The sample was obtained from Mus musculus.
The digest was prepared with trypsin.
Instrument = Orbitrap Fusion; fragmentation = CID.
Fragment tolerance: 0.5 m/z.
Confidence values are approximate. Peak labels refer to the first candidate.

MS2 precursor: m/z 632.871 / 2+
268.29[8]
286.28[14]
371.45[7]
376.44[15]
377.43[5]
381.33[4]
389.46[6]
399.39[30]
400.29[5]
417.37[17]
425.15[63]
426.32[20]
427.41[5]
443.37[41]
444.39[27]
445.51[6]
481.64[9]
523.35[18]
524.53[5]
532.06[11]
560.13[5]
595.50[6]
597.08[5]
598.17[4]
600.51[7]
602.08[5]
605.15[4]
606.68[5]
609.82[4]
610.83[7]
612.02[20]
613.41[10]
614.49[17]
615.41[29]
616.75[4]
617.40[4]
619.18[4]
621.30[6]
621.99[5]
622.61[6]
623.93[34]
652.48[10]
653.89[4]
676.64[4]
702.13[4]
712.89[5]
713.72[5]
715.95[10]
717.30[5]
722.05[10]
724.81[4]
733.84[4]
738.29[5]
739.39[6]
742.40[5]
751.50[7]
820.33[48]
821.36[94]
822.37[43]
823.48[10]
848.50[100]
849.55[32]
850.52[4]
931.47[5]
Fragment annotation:
* 523.35 = y_2
* 652.48 = y_3
* 751.50 = y_4
* 848.50 = y_5
* 425.15 = y_5++
* 481.64 = y_6++
* 532.06 = y_7++
* 417.37 = b_4
* 613.41 = b_6
* 742.40 = b_7
* 286.28 = b_3-H2O
* 595.50 = b_6-H2O
* 376.44 = y_1 or y_4++
* 623.93 = precursor-H2O++
* 524.53 = y_2 isotope
* 849.55 = y_5 isotope
Suggested sequence: TTTLPVEFK[+229.1629]
ID confidence: 0.99
Bond coverage: 6 of 8
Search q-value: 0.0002
Neutral mass: 1263.727 Da
Residues whose order the peaks leave open: F8-K9